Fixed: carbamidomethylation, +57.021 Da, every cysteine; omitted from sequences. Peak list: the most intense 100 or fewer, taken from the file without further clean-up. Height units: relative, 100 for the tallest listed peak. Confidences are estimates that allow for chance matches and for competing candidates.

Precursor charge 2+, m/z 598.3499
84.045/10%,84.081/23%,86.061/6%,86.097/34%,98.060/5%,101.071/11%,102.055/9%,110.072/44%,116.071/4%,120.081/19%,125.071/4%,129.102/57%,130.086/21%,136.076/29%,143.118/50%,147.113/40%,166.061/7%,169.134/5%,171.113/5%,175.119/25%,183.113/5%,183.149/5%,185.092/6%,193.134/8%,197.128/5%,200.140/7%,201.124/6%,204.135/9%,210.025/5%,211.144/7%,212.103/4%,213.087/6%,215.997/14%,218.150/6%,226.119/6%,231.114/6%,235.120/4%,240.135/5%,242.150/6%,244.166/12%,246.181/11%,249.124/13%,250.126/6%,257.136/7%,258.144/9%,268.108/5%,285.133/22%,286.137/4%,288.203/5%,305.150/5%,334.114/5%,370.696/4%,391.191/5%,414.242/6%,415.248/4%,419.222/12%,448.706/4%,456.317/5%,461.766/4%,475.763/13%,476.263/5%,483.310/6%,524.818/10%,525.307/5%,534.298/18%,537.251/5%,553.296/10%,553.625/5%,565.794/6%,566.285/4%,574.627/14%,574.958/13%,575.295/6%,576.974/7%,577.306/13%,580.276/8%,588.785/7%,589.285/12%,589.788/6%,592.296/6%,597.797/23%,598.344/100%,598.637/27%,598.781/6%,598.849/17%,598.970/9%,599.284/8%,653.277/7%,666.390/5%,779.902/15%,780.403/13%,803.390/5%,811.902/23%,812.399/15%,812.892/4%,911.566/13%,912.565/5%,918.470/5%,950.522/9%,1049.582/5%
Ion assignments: 129.10 y1-H2O+ | 110.07 imm(H) | 147.11 y1+ | 86.10 imm(L/I) | 84.08 imm(K-NH3) | 285.13 b2+ | 130.09 y1-NH3+ | 120.08 imm(F) | 475.76 b8++ | 911.57 y8+ | 419.22 b7++ | 246.18 y2+ | 524.82 y9++ | 950.52 b8+ | 257.14 a2+ | 1049.58 b9+ | 476.26 b8++ M+1 | 912.57 y8+ M+1 | 305.15 b5-H2O++ | 456.32 y4+ | 370.70 b6++ | 286.14 b2+ M+1
Rank 1: FHADRIPIVK
Assignment confidence: fairly high, 95%
Lower-ranked matches: none
Modified residues: none
Molecular formula: C56H90N16O13
Calculated mass: 1194.6873 Da
Error: -1.7 ppm
Cleavages seen: 6 of 9
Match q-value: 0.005
Source protein: Beta-1,3-glucosyltransferase (B3glct, Q8BHT6)
Residues: 270-279
Observed mass: 1194.685 Da
Order taken from the database: A3-I6

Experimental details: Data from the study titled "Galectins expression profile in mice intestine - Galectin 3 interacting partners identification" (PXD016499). The sample originates from Mus musculus. Sample details: strain: C57BL/6; material: jejunum enterocytes. enzyme=trypsin. Ions fragmented via HCD.